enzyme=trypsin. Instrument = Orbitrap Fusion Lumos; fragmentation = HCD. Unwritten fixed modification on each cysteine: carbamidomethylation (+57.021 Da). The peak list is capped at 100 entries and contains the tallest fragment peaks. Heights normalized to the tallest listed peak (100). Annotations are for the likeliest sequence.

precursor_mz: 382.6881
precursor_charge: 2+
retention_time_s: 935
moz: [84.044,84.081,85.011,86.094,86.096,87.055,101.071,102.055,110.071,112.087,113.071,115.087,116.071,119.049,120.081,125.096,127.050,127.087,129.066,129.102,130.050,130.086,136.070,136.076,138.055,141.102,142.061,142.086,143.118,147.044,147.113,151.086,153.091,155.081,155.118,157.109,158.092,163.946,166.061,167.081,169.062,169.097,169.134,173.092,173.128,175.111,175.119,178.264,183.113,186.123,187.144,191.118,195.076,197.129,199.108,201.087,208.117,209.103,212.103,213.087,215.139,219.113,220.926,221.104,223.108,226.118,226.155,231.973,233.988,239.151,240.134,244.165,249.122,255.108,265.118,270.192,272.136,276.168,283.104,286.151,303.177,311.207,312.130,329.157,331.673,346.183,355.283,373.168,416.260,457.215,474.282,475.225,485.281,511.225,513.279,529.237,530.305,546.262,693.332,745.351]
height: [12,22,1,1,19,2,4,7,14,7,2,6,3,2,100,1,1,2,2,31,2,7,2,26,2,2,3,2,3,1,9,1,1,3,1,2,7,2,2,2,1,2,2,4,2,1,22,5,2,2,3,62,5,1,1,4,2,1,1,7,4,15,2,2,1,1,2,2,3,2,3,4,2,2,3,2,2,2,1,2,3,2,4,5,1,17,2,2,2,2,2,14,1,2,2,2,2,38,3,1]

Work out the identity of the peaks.
imm. E-H2O at 84.044, imm. N at 87.055, imm. E at 102.055, imm. R-NH3 at 112.087, imm. F at 120.081, y1-H2O at 157.109, y1-NH3 at 158.092, internal-AE-CO at 173.092, y1 at 175.119, a2 at 191.118, internal-AE at 201.087, b2 at 219.113, y3-NH3 at 329.157, y3 at 346.183, y4-H2O at 457.215, y4 at 475.225, y5-NH3 at 529.237, y5 at 546.262, y6 at 693.332

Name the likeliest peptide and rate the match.
AFAEGNR (confident, 98%)

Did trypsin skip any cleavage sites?
Missed sites: 0.